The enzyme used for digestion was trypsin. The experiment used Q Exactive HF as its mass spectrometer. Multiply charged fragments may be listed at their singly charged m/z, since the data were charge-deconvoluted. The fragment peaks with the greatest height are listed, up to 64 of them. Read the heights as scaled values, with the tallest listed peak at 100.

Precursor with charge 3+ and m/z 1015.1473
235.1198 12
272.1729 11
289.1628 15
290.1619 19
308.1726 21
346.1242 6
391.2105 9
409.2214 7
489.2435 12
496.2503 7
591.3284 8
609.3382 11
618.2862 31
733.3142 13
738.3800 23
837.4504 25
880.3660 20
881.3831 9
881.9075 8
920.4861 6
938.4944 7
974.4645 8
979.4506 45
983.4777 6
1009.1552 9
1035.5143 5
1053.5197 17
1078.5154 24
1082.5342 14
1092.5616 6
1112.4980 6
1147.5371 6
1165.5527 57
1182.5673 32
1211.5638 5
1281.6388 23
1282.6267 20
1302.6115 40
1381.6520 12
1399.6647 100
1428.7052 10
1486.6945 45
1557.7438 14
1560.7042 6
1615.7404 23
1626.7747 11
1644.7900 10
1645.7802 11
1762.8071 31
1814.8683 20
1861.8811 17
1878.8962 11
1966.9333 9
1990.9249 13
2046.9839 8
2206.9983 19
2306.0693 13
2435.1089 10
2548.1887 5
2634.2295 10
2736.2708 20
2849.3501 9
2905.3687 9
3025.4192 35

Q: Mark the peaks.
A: 289.1628 = y2; 489.2435 = y4; 618.2862 = y5; 733.3142 = y6; 979.4506 = y8; 1078.5154 = y9; 1165.5527 = y10; 1302.6115 = y11; 1399.6647 = y12; 1486.6945 = y13; 1615.7404 = y14; 1762.8071 = y15; 881.9075 = y15^2; 1861.8811 = y16; 1990.9249 = y17; 2206.9983 = y19; 2306.0693 = y20; 2435.1089 = y21; 2548.1887 = y22; 2736.2708 = y24; 2849.3501 = y25; 308.1726 = b3; 409.2214 = b4; 496.2503 = b5; 609.3382 = b6; 738.3800 = b7; 837.4504 = b8; 938.4944 = b9; 1053.5197 = b10; 1182.5673 = b11; 1281.6388 = b12; 1428.7052 = b13; 1557.7438 = b14; 1644.7900 = b15; 1878.8962 = b17; 1082.5342 = b20^2; 1147.5371 = y10-18; 1381.6520 = y12-18; 290.1619 = b3-18; 391.2105 = b4-18; 591.3284 = b6-18; 920.4861 = b9-18; 1035.5143 = b10-18; 1626.7747 = b15-18; 974.4645 = b18-18^2; 2046.9839 = b19-18; 1009.1552 = precursor-18^3; 235.1198 = internal PH; 346.1242 = internal TDE; 1645.7802 = b15 isotope

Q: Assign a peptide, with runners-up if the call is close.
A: HGLTSLEVTDEVFESPHSVVFDEAENR [0.99]